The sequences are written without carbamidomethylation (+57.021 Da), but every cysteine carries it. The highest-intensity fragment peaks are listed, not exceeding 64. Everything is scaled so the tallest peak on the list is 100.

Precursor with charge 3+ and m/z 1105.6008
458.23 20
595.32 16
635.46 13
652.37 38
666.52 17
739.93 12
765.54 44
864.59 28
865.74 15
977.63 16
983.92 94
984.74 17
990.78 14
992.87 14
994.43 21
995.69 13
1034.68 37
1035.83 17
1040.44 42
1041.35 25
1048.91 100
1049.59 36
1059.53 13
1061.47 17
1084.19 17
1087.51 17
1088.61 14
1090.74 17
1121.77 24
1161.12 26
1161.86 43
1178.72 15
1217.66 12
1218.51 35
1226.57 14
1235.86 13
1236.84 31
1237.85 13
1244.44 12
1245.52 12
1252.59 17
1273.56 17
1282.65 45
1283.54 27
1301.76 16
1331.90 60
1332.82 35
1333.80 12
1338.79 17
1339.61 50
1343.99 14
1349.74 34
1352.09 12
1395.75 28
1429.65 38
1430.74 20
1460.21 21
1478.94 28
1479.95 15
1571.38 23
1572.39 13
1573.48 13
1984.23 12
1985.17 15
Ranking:
* GNPQELIELLELPKYVFPLSGLVIGHPADR - 99%
Modified residues: none; Calculated mass: 3313.8074 Da; Precursor error: -8.1 ppm; Explained intensity: 63%; Backbone bonds with an ion: 17 of 29; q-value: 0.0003; Protein: FMN reductase [NAD(P)H] (nfrA2, P94424); Position in protein: 140-169; Protein's organism: Bacillus subtilis; Neutral mass: 3313.781 Da; Order not shown by the fragments: G1-N2, P3-Q4, E8-E11, P13-V16, P18-L19, P27-R30
Peak labels:
458.23 20 y4
595.32 16 y5
635.46 13 y6-17
652.37 38 y6
666.52 17 y13^2+
739.93 12 y14^2+
765.54 44 y7
864.59 28 y8
865.74 15 y8 13C
977.63 16 y9
983.92 94 y18^2+
984.74 17 unassigned
990.78 14 unassigned
992.87 14 b17^2+
994.43 21 unassigned
995.69 13 unassigned
1034.68 37 y10
1035.83 17 y10 13C
1040.44 42 y19^2+
1041.35 25 unassigned
1048.91 100 y28^3+
1049.59 36 unassigned
1059.53 13 unassigned
1061.47 17 unassigned
1084.19 17 unassigned
1087.51 17 unassigned
1088.61 14 unassigned
1090.74 17 b10-17
1121.77 24 y11
1161.12 26 unassigned
1161.86 43 unassigned
1178.72 15 unassigned
1217.66 12 unassigned
1218.51 35 unassigned
1226.57 14 b22^2+
1235.86 13 unassigned
1236.84 31 b11
1237.85 13 b11 13C
1244.44 12 unassigned
1245.52 12 unassigned
1252.59 17 unassigned
1273.56 17 y23-18^2+
1282.65 45 y23^2+
1283.54 27 unassigned
1301.76 16 unassigned
1331.90 60 y13
1332.82 35 y13 13C
1333.80 12 unassigned
1338.79 17 y24^2+
1339.61 50 unassigned
1343.99 14 unassigned
1349.74 34 b12
1352.09 12 b25-18^2+
1395.75 28 y25^2+
1429.65 38 b26^2+
1430.74 20 unassigned
1460.21 21 y26^2+
1478.94 28 y14
1479.95 15 y14 13C
1571.38 23 unassigned
1572.39 13 unassigned
1573.48 13 unassigned
1984.23 12 b17
1985.17 15 b17 13C

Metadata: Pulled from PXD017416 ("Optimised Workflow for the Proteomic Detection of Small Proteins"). Sample origin: Bacillus subtilis subsp. subtilis str. 168. Recorded for this sample: strain: 168 trp+; material: cells (intracellular proteins); extract: Arg-C digest; method: LTQ Orbitrap Elite, CID. Acquired with CID fragmentation. Fragment tolerance: 0.5 m/z.